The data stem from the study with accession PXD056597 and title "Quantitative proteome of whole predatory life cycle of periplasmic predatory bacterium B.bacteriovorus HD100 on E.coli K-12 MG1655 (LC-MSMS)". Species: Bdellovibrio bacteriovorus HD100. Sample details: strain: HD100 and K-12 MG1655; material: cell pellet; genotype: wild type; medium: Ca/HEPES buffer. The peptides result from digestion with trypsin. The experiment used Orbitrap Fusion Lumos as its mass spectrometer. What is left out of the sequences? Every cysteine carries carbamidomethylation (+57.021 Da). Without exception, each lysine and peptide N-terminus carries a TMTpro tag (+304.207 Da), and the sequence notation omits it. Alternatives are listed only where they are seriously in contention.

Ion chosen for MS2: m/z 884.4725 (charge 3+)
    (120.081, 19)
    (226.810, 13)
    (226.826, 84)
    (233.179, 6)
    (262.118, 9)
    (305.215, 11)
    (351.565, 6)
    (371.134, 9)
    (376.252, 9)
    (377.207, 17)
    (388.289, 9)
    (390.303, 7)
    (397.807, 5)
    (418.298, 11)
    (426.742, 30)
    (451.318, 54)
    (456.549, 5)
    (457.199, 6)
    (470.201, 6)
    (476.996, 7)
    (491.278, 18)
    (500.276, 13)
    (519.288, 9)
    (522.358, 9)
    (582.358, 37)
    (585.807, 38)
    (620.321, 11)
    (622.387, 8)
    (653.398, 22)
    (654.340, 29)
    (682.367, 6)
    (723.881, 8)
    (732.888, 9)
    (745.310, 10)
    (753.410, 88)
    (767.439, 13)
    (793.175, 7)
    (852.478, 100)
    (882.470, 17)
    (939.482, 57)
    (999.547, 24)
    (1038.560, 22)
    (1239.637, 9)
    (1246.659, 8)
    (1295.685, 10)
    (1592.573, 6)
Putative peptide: ADYVVFNGSVGSLVGDNAMK, high
Chemical formula: C105[13C]14H189N25[15N]4O36S; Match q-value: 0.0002; Source protein: Copper-containing nitrite reductase (Bd2608, Q6MK08); Protein positions: 213-232; Measured neutral mass: 2650.396 Da
Labelled peaks:
852.478 → b5
753.410 → b4
939.482 → y6
451.318 → y1
582.358 → y2
654.340 → b3
999.547 → b6
1038.560 → y7
653.398 → y3
120.081 → imm F
491.278 → b2
882.470 → y5
767.439 → y4
305.215 → cleaved tag
1295.685 → y10
262.118 → int FN
1239.637 → b9-18
376.252 → b1
732.888 → y12-17^2